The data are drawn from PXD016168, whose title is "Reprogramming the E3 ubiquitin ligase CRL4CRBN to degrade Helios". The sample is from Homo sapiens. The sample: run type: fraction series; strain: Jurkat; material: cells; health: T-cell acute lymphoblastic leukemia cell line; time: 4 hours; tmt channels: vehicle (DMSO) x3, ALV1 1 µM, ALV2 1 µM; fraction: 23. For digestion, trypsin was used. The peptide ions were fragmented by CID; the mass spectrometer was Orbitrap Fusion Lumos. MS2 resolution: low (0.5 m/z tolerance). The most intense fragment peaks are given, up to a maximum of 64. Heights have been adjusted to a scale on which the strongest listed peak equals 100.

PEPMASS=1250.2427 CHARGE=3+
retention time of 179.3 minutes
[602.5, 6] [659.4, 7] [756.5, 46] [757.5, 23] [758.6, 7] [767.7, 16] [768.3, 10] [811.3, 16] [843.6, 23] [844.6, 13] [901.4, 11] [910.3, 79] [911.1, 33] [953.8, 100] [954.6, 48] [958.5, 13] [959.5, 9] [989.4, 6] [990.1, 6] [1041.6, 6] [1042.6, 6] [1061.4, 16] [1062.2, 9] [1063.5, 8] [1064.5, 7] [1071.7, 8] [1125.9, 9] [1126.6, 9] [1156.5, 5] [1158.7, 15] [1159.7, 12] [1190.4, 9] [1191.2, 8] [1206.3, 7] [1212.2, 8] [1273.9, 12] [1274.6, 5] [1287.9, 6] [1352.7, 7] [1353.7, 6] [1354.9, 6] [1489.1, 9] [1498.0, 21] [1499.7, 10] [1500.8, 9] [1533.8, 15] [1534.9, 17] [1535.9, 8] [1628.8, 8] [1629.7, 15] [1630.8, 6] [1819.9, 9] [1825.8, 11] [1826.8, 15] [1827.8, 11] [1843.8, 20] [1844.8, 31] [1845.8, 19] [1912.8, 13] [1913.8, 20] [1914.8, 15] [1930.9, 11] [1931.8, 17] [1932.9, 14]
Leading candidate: [TMT6plex]-ALS[Phospho]EEMADTLEEGSASPTSPDYSLDSPGPEK[TMT6plex] - very likely, 85%
Mods: a TMT 6/10/11-plex tag on the N-terminus, phosphorylation on S3 and a TMT 6/10/11-plex tag on K31
Elemental formula: C150[13C]8H249N34[15N]2O64PS
Monoisotopic mass: 3747.7004 Da
Error: +1.6 ppm
Explained intensity: 56%
Backbone bonds with an ion: 16 of 30
Taxon: Homo sapiens
Neutral mass: 3747.706 Da
Fragment assignments: [(602.5, "y3"), (659.4, "y4"), (756.5, "y5"), (757.5, "y5 iso1"), (767.7, "y12^2+"), (843.6, "y6"), (844.6, "y6 iso1"), (910.3, "y15^2+"), (953.8, "y16^2+"), (958.5, "y7"), (959.5, "y7 iso1"), (989.4, "y17^2+"), (1041.6, "b7"), (1061.4, "y19^2+"), (1071.7, "y8"), (1125.9, "y20^2+"), (1156.5, "b8"), (1158.7, "y9"), (1159.7, "y9 iso1"), (1190.4, "y21^2+"), (1352.7, "b10-H2O"), (1353.7, "b10-H2O iso1"), (1499.7, "b11"), (1500.8, "b11 iso1"), (1533.8, "y12"), (1534.9, "y12 iso1"), (1628.8, "b12"), (1825.8, "b15-H2O"), (1826.8, "b15-H2O iso1"), (1843.8, "b15"), (1930.9, "b16")]